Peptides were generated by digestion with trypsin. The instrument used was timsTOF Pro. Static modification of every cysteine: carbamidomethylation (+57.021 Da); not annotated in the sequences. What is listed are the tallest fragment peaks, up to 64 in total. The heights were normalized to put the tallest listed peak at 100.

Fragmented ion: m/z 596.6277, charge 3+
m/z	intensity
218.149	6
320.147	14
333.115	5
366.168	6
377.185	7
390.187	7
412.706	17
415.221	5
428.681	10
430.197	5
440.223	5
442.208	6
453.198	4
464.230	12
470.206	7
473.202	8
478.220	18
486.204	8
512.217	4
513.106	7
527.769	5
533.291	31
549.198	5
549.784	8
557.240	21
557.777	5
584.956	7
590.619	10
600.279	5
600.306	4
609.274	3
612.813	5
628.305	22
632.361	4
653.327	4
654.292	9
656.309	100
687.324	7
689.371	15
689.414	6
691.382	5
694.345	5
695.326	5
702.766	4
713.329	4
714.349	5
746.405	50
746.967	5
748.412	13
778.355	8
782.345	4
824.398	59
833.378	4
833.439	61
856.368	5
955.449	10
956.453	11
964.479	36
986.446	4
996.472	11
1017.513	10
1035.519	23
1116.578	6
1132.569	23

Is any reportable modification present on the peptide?
No modifications to list.

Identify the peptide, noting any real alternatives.
  GNRDNVPAMSGGVVTDAK, near certain

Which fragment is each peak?
656.309 b(6); 833.439 y(9); 824.398 b(8); 746.405 y(8); 964.479 y(10); 533.291 y(5); 1132.569 y(12); 1035.519 y(11); 628.305 b(13)++; 557.240 b(5); 478.220 b(9)++; 412.706 b(8)++; 689.371 y(7); 320.147 b(6)-NH3++; 956.453 b(9) isotope; 590.619 p-H2O+++; 955.449 b(9); 1017.513 y(11)-H2O; 377.185 b(7)++; 218.149 y(2); 415.221 VVTD internal; 557.777 y(12)-H2O++; 632.361 y(6)

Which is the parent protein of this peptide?
Multifunctional fusion protein (secDF, Q5I6C2), residues 369 to 386; number of other genes with the same peptide: 1.

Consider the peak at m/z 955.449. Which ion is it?
m/z 955.449 is due to b(9), that is, the first 9 residues (GNRDNVPAM), charge 1+.